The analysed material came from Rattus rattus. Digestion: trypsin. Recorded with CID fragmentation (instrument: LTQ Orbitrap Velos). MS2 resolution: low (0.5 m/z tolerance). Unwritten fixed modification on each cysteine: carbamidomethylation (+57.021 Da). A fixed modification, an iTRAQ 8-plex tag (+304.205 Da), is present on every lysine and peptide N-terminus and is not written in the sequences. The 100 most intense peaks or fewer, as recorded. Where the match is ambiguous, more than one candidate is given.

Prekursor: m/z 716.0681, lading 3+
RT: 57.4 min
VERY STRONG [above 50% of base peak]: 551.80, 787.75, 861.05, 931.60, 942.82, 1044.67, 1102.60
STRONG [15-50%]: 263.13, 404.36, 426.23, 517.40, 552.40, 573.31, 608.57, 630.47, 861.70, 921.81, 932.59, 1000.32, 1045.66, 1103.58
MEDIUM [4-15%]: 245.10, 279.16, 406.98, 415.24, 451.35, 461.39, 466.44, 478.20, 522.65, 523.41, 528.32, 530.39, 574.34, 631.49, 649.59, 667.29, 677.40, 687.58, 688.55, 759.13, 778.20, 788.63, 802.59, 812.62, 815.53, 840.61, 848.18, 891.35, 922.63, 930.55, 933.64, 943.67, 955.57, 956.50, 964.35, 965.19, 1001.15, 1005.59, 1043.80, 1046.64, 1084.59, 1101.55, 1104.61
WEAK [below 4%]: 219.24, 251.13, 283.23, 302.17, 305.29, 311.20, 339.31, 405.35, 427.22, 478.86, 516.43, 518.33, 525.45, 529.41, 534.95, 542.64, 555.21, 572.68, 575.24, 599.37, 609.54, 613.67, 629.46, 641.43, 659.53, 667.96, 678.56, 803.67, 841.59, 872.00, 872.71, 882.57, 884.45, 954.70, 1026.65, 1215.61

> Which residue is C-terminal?
Glutamate, symbol E.

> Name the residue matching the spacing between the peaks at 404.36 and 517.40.
The gap equals 113.04 and corresponds to leucine or isoleucine (L/I), which has a residue mass of 113.08.

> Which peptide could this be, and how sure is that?
VILGDELPKFYDE
Conf.: almost certain

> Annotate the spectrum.
y2 at 263.13, y3 at 426.23, y4 at 573.31, y5 at 1005.59, y6 at 1102.60, y6++ at 551.80, y7 at 1215.61, y7++ at 608.57, y11++ at 815.53, y12++ at 872.00, b1 at 404.36, b2 at 517.40, b3 at 630.47, b4 at 687.58, b5 at 802.59, b6 at 931.60, b6++ at 466.44, b7 at 1044.67, b9++ at 787.75, b10++ at 861.05, b11++ at 942.82, b12++ at 1000.32, y2-H2O at 245.10, y4-H2O at 555.21, b7-H2O at 1026.65, b1 iso1 at 405.35, y3 iso1 at 427.22, b2 iso1 at 518.33, y4 iso1 at 574.34, b3 iso1 at 631.49, b4 iso1 at 688.55, b5 iso1 at 803.67, b6 iso1 at 932.59, b7 iso1 at 1045.66, y6 iso1 at 1103.58

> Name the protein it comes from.
Proteasome subunit beta type-9 (Psmb9, P28077, Rattus norvegicus), residues 207 to 219.

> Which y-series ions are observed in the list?
y2, y3, y4, y5, y6, y7, y11 and y12.